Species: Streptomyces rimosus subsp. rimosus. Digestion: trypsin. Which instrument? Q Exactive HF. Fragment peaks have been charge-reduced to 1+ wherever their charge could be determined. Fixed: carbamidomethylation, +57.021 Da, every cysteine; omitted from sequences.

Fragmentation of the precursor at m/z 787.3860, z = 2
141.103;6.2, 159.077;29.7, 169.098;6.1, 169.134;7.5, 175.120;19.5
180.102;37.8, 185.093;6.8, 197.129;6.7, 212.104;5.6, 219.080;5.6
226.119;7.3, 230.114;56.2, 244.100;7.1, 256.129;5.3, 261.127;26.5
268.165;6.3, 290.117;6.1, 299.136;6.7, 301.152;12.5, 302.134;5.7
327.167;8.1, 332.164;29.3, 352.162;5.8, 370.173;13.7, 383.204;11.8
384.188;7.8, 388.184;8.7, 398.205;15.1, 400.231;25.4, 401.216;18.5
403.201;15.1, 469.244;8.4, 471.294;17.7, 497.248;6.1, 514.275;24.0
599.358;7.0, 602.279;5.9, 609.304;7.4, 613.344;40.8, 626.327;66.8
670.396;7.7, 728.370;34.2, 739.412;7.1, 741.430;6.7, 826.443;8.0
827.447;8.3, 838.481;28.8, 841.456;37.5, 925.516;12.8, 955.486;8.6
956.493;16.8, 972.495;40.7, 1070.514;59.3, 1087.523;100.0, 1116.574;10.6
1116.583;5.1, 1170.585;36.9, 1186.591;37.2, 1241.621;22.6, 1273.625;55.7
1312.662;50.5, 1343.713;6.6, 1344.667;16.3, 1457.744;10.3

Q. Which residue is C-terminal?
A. R (arginine).

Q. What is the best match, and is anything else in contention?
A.
1. TGAASVDMLDVNPQR 0.99

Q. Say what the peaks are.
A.
175.120,y1
400.231,y3
514.275,y4
613.344,y5
728.370,y6
841.456,y7
972.495,y8
1087.523,y9
1186.591,y10
1273.625,y11
1344.667,y12
159.077,b2
230.114,b3
301.152,b4
388.184,b5
602.279,b7
383.204,y3-NH3
497.248,y4-NH3
212.104,b3-H2O
370.173,b5-H2O
469.244,b6-H2O
226.119,internal PQ
302.134,internal SVD

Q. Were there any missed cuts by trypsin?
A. No site was missed.

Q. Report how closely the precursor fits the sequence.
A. Error +0.5 ppm vs. calculated m/z 787.3856.

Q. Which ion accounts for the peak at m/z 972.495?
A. For m/z 972.495, the assignment is y8: the last 8 residues (MLDVNPQR), charge 1+.

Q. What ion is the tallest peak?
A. It is y9 at m/z 1087.523: the last 9 residues (DMLDVNPQR), charge 1+.